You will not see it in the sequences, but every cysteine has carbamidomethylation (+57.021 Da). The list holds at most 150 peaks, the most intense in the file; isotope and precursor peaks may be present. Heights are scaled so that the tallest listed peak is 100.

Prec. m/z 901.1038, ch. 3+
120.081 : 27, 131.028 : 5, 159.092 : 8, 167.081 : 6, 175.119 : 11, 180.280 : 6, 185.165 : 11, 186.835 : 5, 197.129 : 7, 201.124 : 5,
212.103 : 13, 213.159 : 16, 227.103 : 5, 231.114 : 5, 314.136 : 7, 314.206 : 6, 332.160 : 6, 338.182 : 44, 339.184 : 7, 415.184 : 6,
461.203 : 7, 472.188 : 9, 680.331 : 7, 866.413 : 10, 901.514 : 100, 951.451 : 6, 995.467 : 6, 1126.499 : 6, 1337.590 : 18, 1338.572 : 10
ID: LVTPESFVATFTAPNMEWLNDYR
Reliability: strong, 90%
Intensity explained: 59%
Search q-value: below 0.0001
Organism: Proteus mirabilis
Neutral mass: 2700.290 Da
Order taken from the database: L1-V2, P4-A13, P14-N15, M16-E17, L19-D21
Fragment annotation: y2 (338.182); immonium F (120.081); y10 (1337.590); b2 (213.159); internal PN (212.103); y1 (175.119); a2 (185.165); y6 (866.413); internal PNME (472.188); immonium W (159.092); y5 (680.331); internal PES (314.136); y2 iso1 (339.184); internal PESF (461.203); y8 (1126.499); internal TPES (415.184); y5-NH3++ (332.160); b3 (314.206); internal PE (227.103); internal VT (201.124)

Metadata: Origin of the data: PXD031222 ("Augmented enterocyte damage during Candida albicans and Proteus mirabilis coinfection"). Species listed for the study: Candida albicans and Proteus mirabilis HI4320. The sample: strain: HI4320; medium: KBM cell culture medium; treatment: none (unconditioned medium); time: 5 h. The proteins underwent trypsin digestion. Data were collected on Q Exactive HF.